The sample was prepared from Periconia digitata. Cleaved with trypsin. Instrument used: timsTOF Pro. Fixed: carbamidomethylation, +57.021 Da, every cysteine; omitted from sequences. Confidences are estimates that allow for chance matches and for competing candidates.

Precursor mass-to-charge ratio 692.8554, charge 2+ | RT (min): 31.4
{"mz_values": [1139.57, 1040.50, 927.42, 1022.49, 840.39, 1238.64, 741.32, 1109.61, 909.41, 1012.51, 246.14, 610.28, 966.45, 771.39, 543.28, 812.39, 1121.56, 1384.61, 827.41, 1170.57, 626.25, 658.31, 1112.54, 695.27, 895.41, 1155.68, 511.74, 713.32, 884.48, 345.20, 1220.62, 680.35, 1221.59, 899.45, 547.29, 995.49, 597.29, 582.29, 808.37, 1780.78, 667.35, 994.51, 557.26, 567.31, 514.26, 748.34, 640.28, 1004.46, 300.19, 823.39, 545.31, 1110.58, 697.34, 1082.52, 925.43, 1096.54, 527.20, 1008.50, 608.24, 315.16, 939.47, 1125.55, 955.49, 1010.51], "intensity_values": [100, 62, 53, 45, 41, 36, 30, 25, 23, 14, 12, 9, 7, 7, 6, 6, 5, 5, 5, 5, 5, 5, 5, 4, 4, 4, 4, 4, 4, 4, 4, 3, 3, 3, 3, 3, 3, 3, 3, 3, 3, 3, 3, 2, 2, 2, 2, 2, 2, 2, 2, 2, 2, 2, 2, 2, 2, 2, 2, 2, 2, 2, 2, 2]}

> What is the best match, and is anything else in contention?
TLEEHMVSIVVQ
Certainty: confident

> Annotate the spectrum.
y2: 246.14
internal VSI: 300.19
b9-H2O++: 511.74
b5: 610.28
a6: 713.32
b6: 741.32
a7: 812.39
b7: 840.39
b8-H2O: 909.41
b8: 927.42
a9: 1012.51
b9-H2O: 1022.49
b9: 1040.50
b10-H2O: 1121.56
b10: 1139.57
y10: 1170.57
b11-H2O: 1220.62
b11: 1238.64

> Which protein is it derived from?
Uncharacterized protein (PDIGIT_LOCUS7175, A0A9W4UFV2), residues 242 to 253.

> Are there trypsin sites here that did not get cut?
None present.